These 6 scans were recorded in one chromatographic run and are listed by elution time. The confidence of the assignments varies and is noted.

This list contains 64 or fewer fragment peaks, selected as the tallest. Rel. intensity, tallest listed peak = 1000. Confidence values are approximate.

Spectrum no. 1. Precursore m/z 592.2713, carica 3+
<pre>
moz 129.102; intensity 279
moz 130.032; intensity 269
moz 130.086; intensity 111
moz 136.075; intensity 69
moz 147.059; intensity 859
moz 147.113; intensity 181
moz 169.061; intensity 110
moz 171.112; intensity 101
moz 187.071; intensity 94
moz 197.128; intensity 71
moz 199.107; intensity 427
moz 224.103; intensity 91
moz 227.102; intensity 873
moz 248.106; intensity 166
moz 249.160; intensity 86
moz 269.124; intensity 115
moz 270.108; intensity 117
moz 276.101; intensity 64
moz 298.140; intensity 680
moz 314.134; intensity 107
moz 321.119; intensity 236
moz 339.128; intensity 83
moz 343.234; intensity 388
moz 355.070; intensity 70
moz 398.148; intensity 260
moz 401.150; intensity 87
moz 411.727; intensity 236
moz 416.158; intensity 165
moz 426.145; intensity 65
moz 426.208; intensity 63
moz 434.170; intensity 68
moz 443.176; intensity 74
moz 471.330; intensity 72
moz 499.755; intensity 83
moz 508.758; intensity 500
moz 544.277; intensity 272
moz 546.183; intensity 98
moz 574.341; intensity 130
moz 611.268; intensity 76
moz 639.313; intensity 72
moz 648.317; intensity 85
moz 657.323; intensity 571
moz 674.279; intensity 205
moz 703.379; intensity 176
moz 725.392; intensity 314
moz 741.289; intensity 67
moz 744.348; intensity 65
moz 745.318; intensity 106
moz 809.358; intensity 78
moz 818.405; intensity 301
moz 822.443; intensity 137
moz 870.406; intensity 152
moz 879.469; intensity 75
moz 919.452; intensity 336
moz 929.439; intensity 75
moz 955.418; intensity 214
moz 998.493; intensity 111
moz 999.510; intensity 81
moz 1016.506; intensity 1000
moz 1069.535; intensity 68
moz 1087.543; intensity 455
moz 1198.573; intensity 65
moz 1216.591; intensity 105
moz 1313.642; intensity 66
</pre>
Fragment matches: {"y1 +K": 147.113, "y3 +PV": 343.234, "y4 +K": 471.330, "y5 +C": 574.341, "y6 +E": 703.379, "y7 +D": 818.405, "y8 +T": 919.452, "y9 +P": 1016.506, "y9 2+": 508.758, "y10 +A": 1087.543, "y10 2+": 544.277, "y11 +E": 1216.591, "y12 +P": 1313.642, "y12 2+": 657.323, "y13 2+ +C(pam)": 744.348, "b2 +EG": 187.071, "y1-H2O": 129.102, "y1-NH3": 130.086, "y9-H2O": 998.493, "y9-H2O 2+": 499.755, "y10-H2O": 1069.535, "y11-H2O": 1198.573, "y12-H2O 2+": 648.317, "b2-H2O": 169.061, "b3-H2O": 270.108, "b7-H2O": 741.289, "PT-CO internal": 171.112, "PV internal": 197.128, "PT internal": 199.107, "PE internal": 227.102, "TC(pam)-CO internal": 248.106, "TC(pam) internal": 276.101, "PEA internal": 298.140, "PTD internal": 314.134, "C(pam)PE internal": 401.150, "PTDE internal": 443.176, "PTDEC internal": 546.183, "PEAPTD internal": 611.268, "PTDECK internal": 674.279}
Top candidate: EGTC(pam)PEAPTDECKPVK
Estimated confidence: 90%
Error: +0.4 ppm; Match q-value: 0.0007; Protein: Serotransferrin (TF, P02787); Residues: 347-362; Organism: Homo sapiens

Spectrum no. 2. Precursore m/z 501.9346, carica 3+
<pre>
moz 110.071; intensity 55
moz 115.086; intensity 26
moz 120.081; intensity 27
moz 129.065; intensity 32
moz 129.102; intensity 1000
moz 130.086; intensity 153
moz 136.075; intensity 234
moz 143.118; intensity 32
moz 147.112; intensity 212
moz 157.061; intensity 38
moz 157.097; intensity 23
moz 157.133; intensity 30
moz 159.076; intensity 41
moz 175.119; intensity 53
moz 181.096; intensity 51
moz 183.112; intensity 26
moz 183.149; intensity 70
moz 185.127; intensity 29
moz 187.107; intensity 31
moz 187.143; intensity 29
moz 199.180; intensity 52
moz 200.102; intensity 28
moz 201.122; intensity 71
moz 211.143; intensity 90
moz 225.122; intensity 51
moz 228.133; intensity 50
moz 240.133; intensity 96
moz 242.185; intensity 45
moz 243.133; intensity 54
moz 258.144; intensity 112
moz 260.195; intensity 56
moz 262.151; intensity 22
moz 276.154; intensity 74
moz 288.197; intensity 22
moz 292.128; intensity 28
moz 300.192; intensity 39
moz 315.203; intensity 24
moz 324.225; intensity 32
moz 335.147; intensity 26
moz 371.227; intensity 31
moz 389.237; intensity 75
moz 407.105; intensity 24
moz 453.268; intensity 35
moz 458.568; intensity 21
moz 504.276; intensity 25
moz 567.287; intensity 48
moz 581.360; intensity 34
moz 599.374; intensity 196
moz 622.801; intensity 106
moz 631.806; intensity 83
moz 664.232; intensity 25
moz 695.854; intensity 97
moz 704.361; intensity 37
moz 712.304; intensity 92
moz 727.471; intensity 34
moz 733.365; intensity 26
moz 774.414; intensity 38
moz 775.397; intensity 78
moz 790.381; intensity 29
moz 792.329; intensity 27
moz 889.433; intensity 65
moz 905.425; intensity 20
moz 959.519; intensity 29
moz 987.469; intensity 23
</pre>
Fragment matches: {"y1 +K": 147.112, "y2 +E": 276.154, "y3 +L": 389.237, "y5 +PL": 599.374, "y5 2+": 300.192, "y6 +K": 727.471, "y8 +CE": 959.519, "y9 2+ +C(pam)": 567.287, "y10 2+ +E": 631.806, "y11 2+ +K": 695.854, "b2 +LK": 242.185, "b3 +E": 371.227, "b7": 905.425, "y1-H2O": 129.102, "y1-NH3": 130.086, "y2-H2O": 258.144, "y5-H2O": 581.360, "y10-H2O 2+": 622.801, "PLL internal": 324.225, "EC(pam)C internal": 407.105, "PLLE internal": 453.268}
Top candidate: LKEC(pam)CEKPLLEK
Estimated confidence: 90%
Error: -1.1 ppm; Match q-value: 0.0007; Protein: Albumin (ALB, P02768); Residues: 299-310; Organism: Homo sapiens

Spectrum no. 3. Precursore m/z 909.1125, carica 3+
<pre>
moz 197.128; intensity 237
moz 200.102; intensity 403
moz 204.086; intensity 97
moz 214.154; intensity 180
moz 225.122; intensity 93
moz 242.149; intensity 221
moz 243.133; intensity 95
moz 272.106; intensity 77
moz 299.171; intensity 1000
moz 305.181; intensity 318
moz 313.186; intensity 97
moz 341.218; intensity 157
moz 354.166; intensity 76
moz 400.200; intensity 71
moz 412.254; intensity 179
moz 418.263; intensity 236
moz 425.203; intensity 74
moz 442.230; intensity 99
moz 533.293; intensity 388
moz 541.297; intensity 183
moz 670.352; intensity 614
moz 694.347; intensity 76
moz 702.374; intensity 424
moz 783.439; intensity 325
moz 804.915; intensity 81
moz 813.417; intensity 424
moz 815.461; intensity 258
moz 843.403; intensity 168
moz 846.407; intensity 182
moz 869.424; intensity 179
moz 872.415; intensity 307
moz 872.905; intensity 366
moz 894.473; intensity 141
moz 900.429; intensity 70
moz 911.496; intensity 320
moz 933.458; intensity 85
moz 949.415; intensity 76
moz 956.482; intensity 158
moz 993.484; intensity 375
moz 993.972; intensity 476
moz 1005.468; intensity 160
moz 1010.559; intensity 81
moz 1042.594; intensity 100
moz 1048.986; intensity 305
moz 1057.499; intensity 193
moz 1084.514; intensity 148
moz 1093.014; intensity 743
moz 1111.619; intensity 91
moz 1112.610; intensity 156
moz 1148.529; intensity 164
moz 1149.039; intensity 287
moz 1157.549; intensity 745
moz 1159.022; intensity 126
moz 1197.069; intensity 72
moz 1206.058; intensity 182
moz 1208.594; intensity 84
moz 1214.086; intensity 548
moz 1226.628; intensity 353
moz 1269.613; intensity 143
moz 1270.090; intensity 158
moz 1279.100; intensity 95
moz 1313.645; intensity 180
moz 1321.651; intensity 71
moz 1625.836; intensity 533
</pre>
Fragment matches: {"y3 +TGK": 305.181, "y4 +I": 418.263, "y5 +D": 533.293, "y6 +H": 670.352, "y7 +I": 783.439, "y8 +Q": 911.496, "y9 +V": 1010.559, "y10 +T": 1111.619, "y11 +D": 1226.628, "y14 +PC(pam)K": 1625.836, "y14 2+": 813.417, "y17 2+ +CQE": 993.484, "y18 2+ +Q": 1057.499, "y19 2+ +A": 1093.014, "y20 2+ +E": 1157.549, "y21 2+ +L": 1214.086, "y23 2+ +AQ": 1313.645, "b3 +VAQ": 299.171, "b4 +L": 412.254, "b5 +E": 541.297, "b8 +AQC": 843.403, "y8-NH3": 894.473, "y14-NH3 2+": 804.915, "y15-NH3 2+": 869.424, "y16-NH3 2+": 933.458, "y18-NH3 2+": 1048.986, "y19-NH3 2+": 1084.514, "y20-H2O 2+": 1148.529, "y20-NH3 2+": 1149.039, "y22-NH3 2+": 1269.613, "AQ internal": 200.102, "QL-CO internal": 214.154, "LE-H2O internal": 225.122, "QL internal": 242.149, "LE internal": 243.133, "PC(pam) internal": 272.106, "AQL internal": 313.186, "VQI internal": 341.218, "PC(pam)K internal": 400.200, "AQLE internal": 442.230}
Top candidate: VAQLEAQCQEPC(pam)KDTVQIHDITGK
Estimated confidence: 75%
Lower-ranked matches: something unlisted (25%)

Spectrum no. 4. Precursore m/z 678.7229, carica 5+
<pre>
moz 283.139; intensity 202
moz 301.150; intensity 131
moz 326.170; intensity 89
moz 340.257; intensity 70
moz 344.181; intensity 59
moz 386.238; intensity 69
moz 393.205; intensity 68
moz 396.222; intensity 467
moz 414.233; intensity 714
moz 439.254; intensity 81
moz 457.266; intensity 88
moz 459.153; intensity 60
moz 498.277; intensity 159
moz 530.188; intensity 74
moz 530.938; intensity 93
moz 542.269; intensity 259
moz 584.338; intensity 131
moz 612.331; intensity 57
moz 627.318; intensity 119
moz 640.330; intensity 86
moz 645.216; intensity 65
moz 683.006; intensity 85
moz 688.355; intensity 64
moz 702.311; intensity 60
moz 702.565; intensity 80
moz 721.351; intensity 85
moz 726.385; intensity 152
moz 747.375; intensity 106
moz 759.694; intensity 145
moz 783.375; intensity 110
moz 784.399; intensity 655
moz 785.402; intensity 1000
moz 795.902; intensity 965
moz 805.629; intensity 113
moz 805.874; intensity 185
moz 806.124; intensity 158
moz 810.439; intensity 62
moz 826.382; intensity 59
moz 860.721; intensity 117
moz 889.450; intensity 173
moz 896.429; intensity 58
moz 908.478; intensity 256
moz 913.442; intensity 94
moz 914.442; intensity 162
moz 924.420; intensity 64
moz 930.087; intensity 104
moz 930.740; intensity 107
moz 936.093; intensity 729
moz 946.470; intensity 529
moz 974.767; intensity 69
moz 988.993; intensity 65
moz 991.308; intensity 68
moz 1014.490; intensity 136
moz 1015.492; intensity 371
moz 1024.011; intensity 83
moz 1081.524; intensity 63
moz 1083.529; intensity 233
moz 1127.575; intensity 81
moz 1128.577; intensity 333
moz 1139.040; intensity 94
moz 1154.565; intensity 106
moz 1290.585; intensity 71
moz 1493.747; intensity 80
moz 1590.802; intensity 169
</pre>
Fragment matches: {"y4": 498.277, "y5 +E": 627.318, "y6 +V": 726.385, "y7 +Y": 889.450, "y8 +G": 946.470, "y9 +H": 1083.529, "y9 2+": 542.269, "y10 +A": 1154.565, "y13 +PEI": 1493.747, "y13 2+": 747.375, "y14 +P": 1590.802, "y14 2+": 795.902, "y14 3+": 530.938, "y16 2+ +PK": 908.478, "y18 2+ +GC(pam)": 1024.011, "y18 3+": 683.006, "y19 2+ +D": 1081.524, "y19 3+": 721.351, "y20 2+ +D": 1139.040, "y20 3+": 759.694, "y21 3+ +A": 783.375, "y22 3+ +E": 826.382, "y23 2+ +C": 1290.585, "y23 3+": 860.721, "y25 3+ +PE": 936.093, "b6": 584.338, "b8 +PE": 810.439, "b9 +C": 913.442, "y18-NH3 2+": 1015.492, "GDK internal": 301.150, "GDKL internal": 414.233, "PECE internal": 459.153, "PECEA internal": 530.188, "PECEAD internal": 645.216}
Top candidate: AVGDKLPECEADDGC(pam)PKPPEIAHGYVEHSVR
Estimated confidence: 75%
Lower-ranked matches: something unlisted (25%)

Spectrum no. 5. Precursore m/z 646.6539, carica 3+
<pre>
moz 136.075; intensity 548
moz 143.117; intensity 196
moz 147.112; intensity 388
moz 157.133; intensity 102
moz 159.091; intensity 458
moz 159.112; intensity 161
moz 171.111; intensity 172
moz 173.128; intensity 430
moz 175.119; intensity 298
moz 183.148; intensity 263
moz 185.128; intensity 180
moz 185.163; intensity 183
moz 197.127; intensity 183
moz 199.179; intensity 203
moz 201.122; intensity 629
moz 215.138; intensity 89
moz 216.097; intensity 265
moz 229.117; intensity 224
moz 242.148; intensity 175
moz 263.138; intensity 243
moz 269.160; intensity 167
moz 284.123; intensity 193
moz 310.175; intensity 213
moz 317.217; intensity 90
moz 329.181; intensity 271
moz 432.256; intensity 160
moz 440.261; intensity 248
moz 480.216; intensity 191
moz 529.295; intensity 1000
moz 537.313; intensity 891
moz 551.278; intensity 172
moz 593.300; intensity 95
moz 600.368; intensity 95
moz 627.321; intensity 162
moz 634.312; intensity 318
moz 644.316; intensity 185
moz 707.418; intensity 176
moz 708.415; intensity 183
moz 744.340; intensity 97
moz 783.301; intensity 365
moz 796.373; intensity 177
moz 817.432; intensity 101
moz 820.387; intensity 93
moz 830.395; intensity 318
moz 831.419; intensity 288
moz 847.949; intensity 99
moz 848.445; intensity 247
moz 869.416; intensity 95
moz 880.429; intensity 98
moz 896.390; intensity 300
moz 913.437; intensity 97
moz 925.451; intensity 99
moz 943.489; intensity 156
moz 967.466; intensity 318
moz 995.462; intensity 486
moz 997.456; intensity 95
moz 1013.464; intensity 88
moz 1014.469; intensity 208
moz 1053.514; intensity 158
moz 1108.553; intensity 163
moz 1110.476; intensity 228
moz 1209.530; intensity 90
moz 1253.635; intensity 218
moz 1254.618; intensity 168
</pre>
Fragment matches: {"y1 +K": 147.112, "y3 +AV": 317.217, "y3 2+": 159.112, "y5 +PD": 529.295, "y6 +D": 644.316, "y7 +W": 830.395, "y8 +I": 943.489, "y16 2+": 869.416, "b2 +IS": 201.122, "b8": 783.301, "b9 +L": 896.390, "b10 +V": 995.462, "b11 +I": 1108.553, "y11-NH3": 1253.635, "y11-NH3 2+": 627.321, "a2": 173.128, "a10": 967.466, "PDA internal": 284.123, "W immonium": 159.091}
Top candidate: ISVGSDSDLVIWDPDAVK with a sodium ion in place of a proton (+21.982 Da); the site is not settled
Estimated confidence: 90%
Protein: Dihydropyrimidinase-related protein 3 (DPYSL3, Q14195); Residues: 401-418; Organism: Homo sapiens

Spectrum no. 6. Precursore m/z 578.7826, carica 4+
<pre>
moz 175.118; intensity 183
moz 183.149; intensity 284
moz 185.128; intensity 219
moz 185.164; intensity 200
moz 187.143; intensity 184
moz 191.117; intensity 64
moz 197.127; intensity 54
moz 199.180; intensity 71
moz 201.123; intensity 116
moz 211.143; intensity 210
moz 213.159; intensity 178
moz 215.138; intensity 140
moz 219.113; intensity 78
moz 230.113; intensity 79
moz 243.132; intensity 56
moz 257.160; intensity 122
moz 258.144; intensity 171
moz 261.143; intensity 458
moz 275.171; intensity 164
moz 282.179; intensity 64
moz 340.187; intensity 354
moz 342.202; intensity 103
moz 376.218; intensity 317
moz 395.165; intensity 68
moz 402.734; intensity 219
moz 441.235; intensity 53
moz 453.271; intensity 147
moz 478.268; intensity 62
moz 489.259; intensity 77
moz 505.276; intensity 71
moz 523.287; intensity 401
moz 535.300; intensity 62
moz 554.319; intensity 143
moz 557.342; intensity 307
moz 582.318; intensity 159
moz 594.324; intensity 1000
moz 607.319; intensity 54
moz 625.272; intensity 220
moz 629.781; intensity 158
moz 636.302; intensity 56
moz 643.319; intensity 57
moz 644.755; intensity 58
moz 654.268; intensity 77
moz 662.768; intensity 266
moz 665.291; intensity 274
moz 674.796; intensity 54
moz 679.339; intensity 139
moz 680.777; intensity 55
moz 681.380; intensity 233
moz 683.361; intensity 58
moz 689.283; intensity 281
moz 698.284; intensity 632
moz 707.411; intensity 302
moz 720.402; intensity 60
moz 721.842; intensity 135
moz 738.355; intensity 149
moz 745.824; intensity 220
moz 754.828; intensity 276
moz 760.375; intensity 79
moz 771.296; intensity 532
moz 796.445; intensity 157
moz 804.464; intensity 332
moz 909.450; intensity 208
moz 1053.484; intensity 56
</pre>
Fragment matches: {"y2 +QK": 275.171, "y3 +T": 376.218, "y4 +F": 523.287, "y5 +A": 594.324, "y6 +L": 707.411, "y7 +P": 804.464, "y7 2+": 402.734, "b6": 636.302, "b7 +C(diox)": 771.296, "b12 2+": 662.768, "b13 2+ +A": 698.284, "b14 2+ +L": 754.828, "y2-H2O": 257.160, "y2-NH3": 258.144, "y4-H2O": 505.276, "b13-H2O 2+": 689.283, "b14-H2O 2+": 745.824, "LP-CO internal": 183.149, "AL internal": 185.128, "AF-CO internal": 191.117, "LP internal": 211.143, "AF internal": 219.113, "TQ internal": 230.113, "ALP internal": 282.179, "GHEA internal": 395.165}
Top candidate: KGDTFSC(diox)MVGHEALPLAFTQK
Estimated confidence: 85%
Lower-ranked matches: something unlisted (15%)
Error: +1.6 ppm; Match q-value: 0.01; Protein: Immunoglobulin heavy constant alpha 1 (IGHA1, P01876); Residues: 307-327; Organism: Homo sapiens

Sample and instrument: The sample material stems from Homo sapiens. Pathological Tau was isolated from post-mortem brain tissue of people with different tauopathies to find disease-specific molecular features. This subset compares progressive supranuclear palsy, corticobasal degeneration and Pick's disease in one brain region (Brodmann area 39). Brain homogenised, sarkosyl-insoluble fraction isolated, FASP digestion with trypsin, C18 desalting; nanoLC (120 min gradient, C18) on Q Exactive, label-free DDA with HCD. Conditions of this sample: material: brain tissue, Brodmann area 39; extract: sarkosyl-insoluble fraction; clinical group: progressive supranuclear palsy. The proteins underwent trypsin digestion. Note that the data were acquired on Q Exactive HF with HCD fragmentation.